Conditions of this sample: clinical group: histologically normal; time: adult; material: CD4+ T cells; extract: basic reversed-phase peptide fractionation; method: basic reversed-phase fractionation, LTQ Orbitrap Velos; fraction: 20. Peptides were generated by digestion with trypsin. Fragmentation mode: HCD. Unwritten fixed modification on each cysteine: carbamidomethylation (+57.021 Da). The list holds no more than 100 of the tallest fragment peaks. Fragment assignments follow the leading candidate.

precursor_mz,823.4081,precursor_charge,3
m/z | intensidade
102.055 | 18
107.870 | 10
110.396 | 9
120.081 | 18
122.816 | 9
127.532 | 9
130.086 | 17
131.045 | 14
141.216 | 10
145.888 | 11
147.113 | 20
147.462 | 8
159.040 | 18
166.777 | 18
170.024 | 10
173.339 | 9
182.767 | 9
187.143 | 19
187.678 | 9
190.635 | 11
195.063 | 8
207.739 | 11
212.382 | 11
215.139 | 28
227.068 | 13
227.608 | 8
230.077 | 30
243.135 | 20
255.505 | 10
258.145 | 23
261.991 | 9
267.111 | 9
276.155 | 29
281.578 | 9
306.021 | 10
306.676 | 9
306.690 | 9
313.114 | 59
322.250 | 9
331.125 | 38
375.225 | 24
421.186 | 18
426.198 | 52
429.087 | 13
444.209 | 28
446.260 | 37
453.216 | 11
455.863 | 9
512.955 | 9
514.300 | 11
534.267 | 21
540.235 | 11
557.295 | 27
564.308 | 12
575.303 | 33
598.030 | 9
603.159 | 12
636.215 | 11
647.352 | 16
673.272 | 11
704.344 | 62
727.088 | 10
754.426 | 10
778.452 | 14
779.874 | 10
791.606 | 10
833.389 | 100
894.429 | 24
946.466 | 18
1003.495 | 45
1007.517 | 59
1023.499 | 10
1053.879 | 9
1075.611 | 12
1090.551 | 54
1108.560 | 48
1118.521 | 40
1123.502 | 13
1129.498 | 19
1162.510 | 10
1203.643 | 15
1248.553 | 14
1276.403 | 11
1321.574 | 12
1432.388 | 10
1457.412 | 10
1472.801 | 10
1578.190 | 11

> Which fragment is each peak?
147.113 is y1, 276.155 is y2, 375.225 is y3, 446.260 is y4, 575.303 is y5, 704.344 is y6, 833.389 is y7, 946.466 is y8, 1003.495 is y9, 1118.521 is y10, 159.040 is b1, 230.077 is b2, 331.125 is b3, 444.209 is b4, 557.295 is b5, 1007.517 is b9, 1108.560 is b10, 130.086 is y1-NH3, 258.145 is y2-H2O, 313.114 is b3-H2O, 426.198 is b4-H2O, 1090.551 is b10-H2O, 1203.643 is b11-H2O, 131.045 is a1, 187.143 is internal-TL-CO, 215.139 is internal-TL, 243.135 is internal-LE, 267.111 is internal-HE, 102.055 is imm. E

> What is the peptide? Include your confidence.
  (carb)-DATLLIHEATLEDGLEEEAVEK - 99%

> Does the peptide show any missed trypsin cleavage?
No site was missed.